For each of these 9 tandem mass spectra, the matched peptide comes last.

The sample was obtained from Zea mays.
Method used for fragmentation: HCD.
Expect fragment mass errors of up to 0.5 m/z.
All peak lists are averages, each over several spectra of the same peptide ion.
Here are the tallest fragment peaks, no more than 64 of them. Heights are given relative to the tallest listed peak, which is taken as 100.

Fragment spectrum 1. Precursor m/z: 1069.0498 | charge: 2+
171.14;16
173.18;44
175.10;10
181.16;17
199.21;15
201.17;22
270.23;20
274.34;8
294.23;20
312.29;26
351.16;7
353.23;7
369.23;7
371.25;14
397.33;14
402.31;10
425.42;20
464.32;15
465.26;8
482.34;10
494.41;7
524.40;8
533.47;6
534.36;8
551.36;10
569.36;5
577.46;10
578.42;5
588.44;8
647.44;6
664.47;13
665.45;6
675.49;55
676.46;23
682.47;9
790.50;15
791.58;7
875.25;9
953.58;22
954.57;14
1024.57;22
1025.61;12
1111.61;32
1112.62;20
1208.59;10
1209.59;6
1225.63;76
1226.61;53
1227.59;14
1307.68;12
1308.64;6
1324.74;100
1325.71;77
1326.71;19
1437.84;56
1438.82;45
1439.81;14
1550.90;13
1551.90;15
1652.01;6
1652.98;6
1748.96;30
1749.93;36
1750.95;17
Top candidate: SISTPTLIVNSAYDSWQVR, probability 0.99
Annotation: 173.18 a2+ | 175.10 y1+ | 201.17 b2+ | 270.23 b3-H2O+ | 274.34 y2+ | 371.25 b4-H2O+ | 402.31 y3+ | 569.36 b6-H2O+ | 588.44 y4+ | 675.49 y5+ | 676.46 y5+ isotope | 682.47 b7-H2O+ | 790.50 y6+ | 791.58 y6+ isotope | 875.25 y15++ | 953.58 y7+ | 954.57 y7+ isotope | 1024.57 y8+ | 1025.61 y8+ isotope | 1111.61 y9+ | 1112.62 y9+ isotope | 1208.59 y10-NH3+ | 1209.59 y10-NH3+ isotope | 1225.63 y10+ | 1226.61 y10+ isotope | 1307.68 y11-NH3+ | 1308.64 y11-NH3+ isotope | 1324.74 y11+ | 1325.71 y11+ isotope | 1437.84 y12+ | 1438.82 y12+ isotope | 1550.90 y13+ | 1551.90 y13+ isotope | 1652.01 y14+ | 1652.98 y14+ isotope | 1748.96 y15+ | 1749.93 y15+ isotope

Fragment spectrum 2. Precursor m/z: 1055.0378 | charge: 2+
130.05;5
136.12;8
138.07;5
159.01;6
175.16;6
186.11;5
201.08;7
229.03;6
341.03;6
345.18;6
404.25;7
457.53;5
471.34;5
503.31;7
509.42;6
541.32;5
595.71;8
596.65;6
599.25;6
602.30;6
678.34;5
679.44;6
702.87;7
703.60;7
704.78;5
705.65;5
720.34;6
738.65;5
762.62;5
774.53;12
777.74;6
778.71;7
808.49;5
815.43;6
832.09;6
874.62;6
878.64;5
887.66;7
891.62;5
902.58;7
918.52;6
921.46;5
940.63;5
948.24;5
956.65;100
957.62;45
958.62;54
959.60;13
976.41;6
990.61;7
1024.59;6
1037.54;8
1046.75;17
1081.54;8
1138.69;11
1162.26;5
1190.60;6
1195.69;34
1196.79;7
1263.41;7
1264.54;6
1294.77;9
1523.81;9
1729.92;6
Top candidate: SAADLQDNVGGGHLATVVTGAR, probability 0.99
Annotation: 159.01 b2+ | 175.16 y1+ | 345.18 b4+ | 404.25 y4+ | 503.31 y5+ | 541.32 y11++ | 602.30 y6+ | 762.62 y16++ | 774.53 y8+ | 815.43 b8+ | 887.66 y9+ | 940.63 y19++ | 1024.59 y10+ | 1081.54 y11+ | 1138.69 y12+ | 1195.69 y13+ | 1196.79 y13+ isotope | 1294.77 y14+ | 1523.81 y16+

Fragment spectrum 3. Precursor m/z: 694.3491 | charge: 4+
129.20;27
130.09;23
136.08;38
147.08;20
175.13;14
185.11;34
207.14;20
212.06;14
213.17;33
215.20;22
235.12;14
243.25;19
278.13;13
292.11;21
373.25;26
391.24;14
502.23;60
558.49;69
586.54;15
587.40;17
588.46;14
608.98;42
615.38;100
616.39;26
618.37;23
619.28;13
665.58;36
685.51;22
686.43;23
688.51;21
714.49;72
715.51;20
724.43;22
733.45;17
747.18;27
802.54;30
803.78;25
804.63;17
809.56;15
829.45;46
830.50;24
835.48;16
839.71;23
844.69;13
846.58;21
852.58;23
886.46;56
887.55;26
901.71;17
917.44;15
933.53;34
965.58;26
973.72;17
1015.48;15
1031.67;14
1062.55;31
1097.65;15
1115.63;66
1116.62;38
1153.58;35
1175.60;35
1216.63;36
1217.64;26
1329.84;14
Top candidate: RTDELVDGPNANYITPTALDRWEK, probability 0.99
Annotation: 129.20 a1+ | 136.08 Imm-Y | 147.08 y1+ | 373.25 b3+ | 502.23 b4+ | 558.49 y9++ | 587.40 a5+ | 608.98 y10++ | 615.38 b5+ | 616.39 b5+ isotope | 618.37 y4+ | 665.58 y11++ | 686.43 a6+ | 714.49 b6+ | 715.51 b6+ isotope | 733.45 y5+ | 747.18 y12++ | 829.45 b7+ | 839.71 y14++ | 846.58 y6+ | 886.46 b8+ | 887.55 b8+ isotope | 917.44 y7+ | 973.72 y17++ | 1097.65 b10+ or y9-H2O+ | 1115.63 y9+ | 1116.62 y9+ isotope | 1216.63 y10+ | 1217.64 y10+ isotope | 1329.84 y11+

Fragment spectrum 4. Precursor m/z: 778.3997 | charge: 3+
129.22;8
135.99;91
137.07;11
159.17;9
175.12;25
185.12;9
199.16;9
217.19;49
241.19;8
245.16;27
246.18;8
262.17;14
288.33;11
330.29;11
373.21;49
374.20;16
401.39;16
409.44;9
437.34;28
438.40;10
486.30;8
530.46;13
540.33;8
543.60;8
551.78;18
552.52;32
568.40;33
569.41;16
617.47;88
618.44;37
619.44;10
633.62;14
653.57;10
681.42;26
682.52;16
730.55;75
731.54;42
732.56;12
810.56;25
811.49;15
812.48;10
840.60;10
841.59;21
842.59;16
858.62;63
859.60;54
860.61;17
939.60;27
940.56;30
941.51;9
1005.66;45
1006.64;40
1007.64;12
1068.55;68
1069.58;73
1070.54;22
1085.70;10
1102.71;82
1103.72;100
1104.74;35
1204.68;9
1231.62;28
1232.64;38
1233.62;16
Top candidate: SVLHMLEEEYPFQISELIR, probability 0.99
Annotation: 135.99 Imm-Y | 159.17 a2+ | 175.12 y1+ | 288.33 y2+ | 401.39 y3+ | 437.34 b4+ | 438.40 b4+ isotope | 530.46 y4+ | 540.33 a5+ | 551.78 y9++ | 568.40 b5+ | 569.41 b5+ isotope | 617.47 y5+ | 618.44 y5+ isotope | 633.62 y10++ | 681.42 b6+ | 730.55 y6+ | 731.54 y6+ isotope | 810.56 b7+ | 811.49 b7+ isotope | 840.60 y7-H2O+ | 841.59 y7-NH3+ | 858.62 y7+ | 939.60 b8+ | 1005.66 y8+ | 1068.55 b9+ | 1085.70 y9-NH3+ | 1102.71 y9+ | 1231.62 b10+

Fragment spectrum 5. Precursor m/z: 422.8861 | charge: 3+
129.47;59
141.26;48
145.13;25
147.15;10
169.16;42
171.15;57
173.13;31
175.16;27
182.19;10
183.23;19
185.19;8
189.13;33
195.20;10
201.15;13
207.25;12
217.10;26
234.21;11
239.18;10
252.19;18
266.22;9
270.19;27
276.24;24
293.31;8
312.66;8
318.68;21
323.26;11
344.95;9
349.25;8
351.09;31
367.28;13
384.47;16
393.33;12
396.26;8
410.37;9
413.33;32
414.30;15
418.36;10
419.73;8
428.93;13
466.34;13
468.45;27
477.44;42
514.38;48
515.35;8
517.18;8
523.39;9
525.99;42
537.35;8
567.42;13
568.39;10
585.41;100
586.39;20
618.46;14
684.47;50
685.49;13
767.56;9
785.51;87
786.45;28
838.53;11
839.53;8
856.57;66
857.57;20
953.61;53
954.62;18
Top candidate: TDPPATVATHTR, probability 0.99
Annotation: 175.16 y1+ | 189.13 a2+ | 207.25 y3++ | 217.10 b2+ | 276.24 y2+ | 293.31 y5++ | 351.09 y10+++ | 393.33 y7++ or b4-H2O+ | 396.26 y3-NH3+ | 413.33 y3+ | 428.93 y8++ | 477.44 y9++ | 514.38 y4+ | 515.35 y4+ isotope | 525.99 y10++ | 567.42 y5-H2O+ | 585.41 y5+ | 586.39 y5+ isotope | 684.47 y6+ | 685.49 y6+ isotope | 785.51 y7+ | 786.45 y7+ isotope | 856.57 y8+ | 857.57 y8+ isotope | 953.61 y9+ | 954.62 y9+ isotope

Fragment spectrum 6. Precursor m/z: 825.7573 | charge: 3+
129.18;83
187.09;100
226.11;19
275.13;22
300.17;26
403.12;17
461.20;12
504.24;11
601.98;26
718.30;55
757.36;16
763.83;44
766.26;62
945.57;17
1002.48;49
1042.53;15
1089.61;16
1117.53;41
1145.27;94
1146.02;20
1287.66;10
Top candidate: SVLDSSKPQTDSLDGQVTNDLKK, probability 0.90
Annotation: 187.09 b2+ | 275.13 y2+ | 300.17 b3+ | 718.30 y6+ | 763.83 y21+++ | 766.26 b15++ | 945.57 y8+ | 1002.48 y9+ | 1117.53 y10+ | 1145.27 y21++

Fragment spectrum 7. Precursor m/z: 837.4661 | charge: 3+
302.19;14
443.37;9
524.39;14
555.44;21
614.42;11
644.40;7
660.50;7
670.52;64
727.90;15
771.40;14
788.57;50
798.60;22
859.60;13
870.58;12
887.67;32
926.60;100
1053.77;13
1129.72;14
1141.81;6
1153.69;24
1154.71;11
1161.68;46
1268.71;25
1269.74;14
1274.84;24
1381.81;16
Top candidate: RIGVQPHVIELDNLGAQGPQLQK, probability 0.90
Annotation: 670.52 y6+ | 788.57 b7+ | 798.60 y7+ | 859.60 a8+ | 870.58 b8-NH3+ | 887.67 b8+ | 926.60 y9+ | 1129.72 b10+ | 1153.69 y11+ | 1154.71 y11+ isotope | 1268.71 y12+ | 1269.74 y12+ isotope | 1381.81 y13+

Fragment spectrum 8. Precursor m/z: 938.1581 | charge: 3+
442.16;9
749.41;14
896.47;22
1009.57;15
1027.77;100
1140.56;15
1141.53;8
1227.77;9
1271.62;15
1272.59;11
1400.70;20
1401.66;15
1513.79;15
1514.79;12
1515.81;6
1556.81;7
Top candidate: VMQTWLPASTALLEMMIFHLPSPAK, probability 0.90
Annotation: 442.16 b4-H2O+ | 749.41 y7+ | 896.47 y8+ | 1009.57 y9+ | 1027.77 y19++ | 1140.56 y10+ | 1141.53 y10+ isotope | 1227.77 y22++ | 1271.62 y11+ | 1272.59 y11+ isotope | 1400.70 y12+ | 1401.66 y12+ isotope | 1513.79 y13+ | 1514.79 y13+ isotope

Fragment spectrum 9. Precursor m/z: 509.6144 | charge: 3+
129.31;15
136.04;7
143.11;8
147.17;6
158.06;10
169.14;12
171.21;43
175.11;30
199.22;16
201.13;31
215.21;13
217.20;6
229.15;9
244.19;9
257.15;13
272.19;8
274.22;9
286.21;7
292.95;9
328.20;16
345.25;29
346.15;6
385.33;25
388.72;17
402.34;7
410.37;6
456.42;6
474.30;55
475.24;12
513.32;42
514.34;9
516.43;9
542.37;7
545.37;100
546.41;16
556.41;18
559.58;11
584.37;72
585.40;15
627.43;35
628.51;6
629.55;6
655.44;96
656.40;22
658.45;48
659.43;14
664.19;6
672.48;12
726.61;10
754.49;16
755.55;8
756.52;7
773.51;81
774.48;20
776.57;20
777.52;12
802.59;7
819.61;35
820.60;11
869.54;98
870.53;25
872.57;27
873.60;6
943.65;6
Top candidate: RLDQAAVDLAEAVR, probability 0.99
Annotation: 175.11 y1+ | 257.15 b4++ or y2-NH3+ | 274.22 y2+ | 292.95 b5++ | 328.20 b6++ or y3-NH3+ | 345.25 y3+ | 385.33 b3+ | 456.42 y4-H2O+ | 474.30 y4+ | 475.24 y4+ isotope | 513.32 b4+ | 514.34 b4+ isotope | 545.37 y5+ | 546.41 y5+ isotope | 556.41 a5+ | 584.37 b5+ | 585.40 b5+ isotope | 627.43 b12++ | 655.44 b6+ | 656.40 b6+ isotope | 658.45 y6+ | 659.43 y6+ isotope | 754.49 b7+ | 755.55 b7+ isotope | 773.51 y7+ | 774.48 y7+ isotope | 869.54 b8+ | 870.53 b8+ isotope | 872.57 y8+ | 873.60 y8+ isotope | 943.65 y9+